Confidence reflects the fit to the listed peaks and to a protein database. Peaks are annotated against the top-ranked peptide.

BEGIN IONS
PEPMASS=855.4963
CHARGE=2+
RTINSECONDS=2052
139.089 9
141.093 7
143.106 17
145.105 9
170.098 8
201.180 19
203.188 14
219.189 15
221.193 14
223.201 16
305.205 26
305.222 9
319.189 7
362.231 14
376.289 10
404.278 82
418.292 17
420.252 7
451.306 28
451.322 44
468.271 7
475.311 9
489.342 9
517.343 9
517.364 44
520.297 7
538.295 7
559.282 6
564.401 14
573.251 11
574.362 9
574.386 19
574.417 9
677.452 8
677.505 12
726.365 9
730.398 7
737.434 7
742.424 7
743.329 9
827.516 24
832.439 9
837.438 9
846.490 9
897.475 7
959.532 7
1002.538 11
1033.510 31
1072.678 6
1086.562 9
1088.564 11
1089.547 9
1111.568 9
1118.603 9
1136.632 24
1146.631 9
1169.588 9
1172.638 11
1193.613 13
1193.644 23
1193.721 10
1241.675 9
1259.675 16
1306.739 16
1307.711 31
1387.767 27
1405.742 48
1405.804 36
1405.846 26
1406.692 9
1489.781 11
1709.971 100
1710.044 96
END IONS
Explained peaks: 451.322 is y(1)+, 564.401 is y(2)+, 520.297 is y(6)++, 1136.632 is y(7)+, 1193.644 is y(8)+, 1306.739 is y(9)+, 404.278 is b(1)+, 517.364 is b(2)+, 574.386 is b(3)+, 1033.510 is b(7)+, 1146.631 is b(8)+, 1259.675 is b(9)+, 1118.603 is y(7)-H2O+, 1241.675 is b(9)-H2O+, 376.289 is a(1)+, 846.490 is precursor-H2O++
Call: [+304.2054]-VLGPC[+57.0215]SDILK[+304.2054] (99%)
Monoisotopic mass: 1709.0007 Da
Error: -13.2 ppm
Share of listed intensity explained: 29%
Backbone bonds with an ion: 7 of 9
From protein: cAMP-dependent protein kinase type I-alpha regulatory subunit (PRKAR1A, A0ABI7X0D1)
Protein positions: 559-568
Residues the ladder does not order: C5-D7

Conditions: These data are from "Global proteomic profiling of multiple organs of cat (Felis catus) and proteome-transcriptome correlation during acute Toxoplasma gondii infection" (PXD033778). Sampled organism(s): Felis catus. Experimental condition: time: 7 days post-infection. The peptides come from proteins digested with trypsin. Recorded on TripleTOF 5600.